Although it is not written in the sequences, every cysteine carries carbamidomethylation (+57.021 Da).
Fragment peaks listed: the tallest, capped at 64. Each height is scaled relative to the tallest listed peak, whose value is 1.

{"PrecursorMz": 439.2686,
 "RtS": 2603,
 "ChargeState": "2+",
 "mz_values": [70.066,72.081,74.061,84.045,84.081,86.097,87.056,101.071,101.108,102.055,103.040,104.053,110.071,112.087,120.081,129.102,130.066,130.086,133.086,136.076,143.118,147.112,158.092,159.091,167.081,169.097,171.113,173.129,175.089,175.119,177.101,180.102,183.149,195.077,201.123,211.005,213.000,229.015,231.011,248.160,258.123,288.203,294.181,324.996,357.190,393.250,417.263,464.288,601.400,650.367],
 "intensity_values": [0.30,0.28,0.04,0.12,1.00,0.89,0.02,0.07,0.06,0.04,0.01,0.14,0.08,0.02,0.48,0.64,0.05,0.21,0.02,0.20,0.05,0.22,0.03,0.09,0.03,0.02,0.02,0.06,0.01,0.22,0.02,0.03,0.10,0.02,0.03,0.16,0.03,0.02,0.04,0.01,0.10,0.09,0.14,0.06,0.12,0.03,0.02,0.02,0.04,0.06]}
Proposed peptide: KVWAVFK, high
Mods: none
Elemental formula: C45H68N10O8
Error: +0.6 ppm
Intensity explained: 51%
Bonds covered: 5 of 6
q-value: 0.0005
Identified fragments:
imm(V) 72.081
imm(K-NH3) 84.081
a1 101.108
imm(F) 120.081
y1-H2O 129.102
y1-NH3 130.086
y1 147.112
imm(W) 159.091
y2 294.181
internal VWA 357.190
y3 393.250
y4 464.288
y5 650.367

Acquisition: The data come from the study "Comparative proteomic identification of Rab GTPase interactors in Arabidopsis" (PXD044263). Source species: Arabidopsis thaliana. Conditions of this sample: strain: Col-0; material: roots; treatment: naphthyl acetic acid; dose: 5 µM; time: 3 days after treatment (17 days growth); medium: 0.3x Murashige and Skoog, 1% sucrose, liquid; extract: anti-GFP co-immunoprecipitation of crosslinked microsomes. The digesting enzyme was trypsin. The spectra were recorded on Q Exactive.